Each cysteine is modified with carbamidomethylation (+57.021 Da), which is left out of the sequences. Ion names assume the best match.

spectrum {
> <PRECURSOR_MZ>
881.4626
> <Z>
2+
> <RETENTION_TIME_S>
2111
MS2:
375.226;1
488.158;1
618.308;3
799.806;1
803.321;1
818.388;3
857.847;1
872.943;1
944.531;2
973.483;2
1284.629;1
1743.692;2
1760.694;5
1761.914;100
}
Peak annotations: 1761.914 is p | 818.388 is y7 | 618.308 is y5 | 944.531 is b9 | 872.943 is p-NH3^2+ | 375.226 is y3
Match: RFNVTAAALAEENDLK (0.60) or other (0.40)

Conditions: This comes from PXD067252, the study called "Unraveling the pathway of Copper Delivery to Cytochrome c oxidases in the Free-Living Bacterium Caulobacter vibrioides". Biological source: Caulobacter vibrioides NA1000. Recorded for this sample: strain: NA1000; material: whole cells. The sample was digested using trypsin. Instrument | timsTOF Pro.